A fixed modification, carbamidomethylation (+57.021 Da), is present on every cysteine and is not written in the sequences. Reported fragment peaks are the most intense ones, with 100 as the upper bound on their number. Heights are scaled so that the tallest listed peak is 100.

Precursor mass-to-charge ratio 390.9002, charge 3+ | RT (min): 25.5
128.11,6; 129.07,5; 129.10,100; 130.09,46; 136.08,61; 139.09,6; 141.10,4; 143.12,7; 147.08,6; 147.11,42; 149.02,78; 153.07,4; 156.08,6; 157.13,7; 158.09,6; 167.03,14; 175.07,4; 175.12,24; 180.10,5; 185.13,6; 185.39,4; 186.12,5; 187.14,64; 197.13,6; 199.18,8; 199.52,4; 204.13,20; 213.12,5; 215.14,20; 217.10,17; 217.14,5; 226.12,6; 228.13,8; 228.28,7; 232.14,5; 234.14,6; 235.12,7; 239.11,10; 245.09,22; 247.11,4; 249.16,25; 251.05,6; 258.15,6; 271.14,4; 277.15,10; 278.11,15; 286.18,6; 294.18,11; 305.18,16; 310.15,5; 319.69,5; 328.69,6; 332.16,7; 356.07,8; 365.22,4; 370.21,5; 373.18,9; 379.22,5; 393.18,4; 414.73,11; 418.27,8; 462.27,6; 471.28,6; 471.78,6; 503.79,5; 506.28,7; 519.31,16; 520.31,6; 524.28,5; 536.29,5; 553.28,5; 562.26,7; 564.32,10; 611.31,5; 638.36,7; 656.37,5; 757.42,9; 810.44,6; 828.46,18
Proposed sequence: KTLATHTLTGK
Confidence in the match: very strong, 99%
Elemental formula: C51H91N15O16
Error: +1.7 ppm
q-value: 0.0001
Precursor neutral mass: 1169.679 Da
Order not shown by the fragments: K1-T2
Ions assigned:
- 129.10: y1-H2O+
- 130.09: y1-NH3+
- 147.11: y1+
- 186.12: y2-H2O+
- 204.13: y2+
- 213.12: b2-NH3+
- 249.16: b5-H2O++
- 286.18: TLA internal
- 305.18: y3+
- 310.15: ATH internal
- 319.69: y6-H2O++
- 328.69: y6++
- 370.21: y7-H2O++
- 379.22: y7++
- 414.73: y8++
- 418.27: y4+
- 462.27: y9-H2O++
- 471.28: y9++
- 503.79: b10-H2O++
- 519.31: y5+
- 638.36: y6-H2O+
- 656.37: y6+
- 757.42: y7+
- 810.44: y8-H2O+
- 828.46: y8+

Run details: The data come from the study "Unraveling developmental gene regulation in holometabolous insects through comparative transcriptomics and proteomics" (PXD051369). The sample comes from Bombyx mori. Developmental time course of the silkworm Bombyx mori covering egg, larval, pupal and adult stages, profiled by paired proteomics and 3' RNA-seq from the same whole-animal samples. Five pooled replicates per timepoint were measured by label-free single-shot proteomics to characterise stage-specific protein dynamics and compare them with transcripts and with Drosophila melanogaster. Conditions of this sample: material: whole animal; time: egg, freshly laid (white); stage: egg. Protein digestion was performed with trypsin. The fragmentation method was HCD, and the measurements were made on Orbitrap Exploris 480.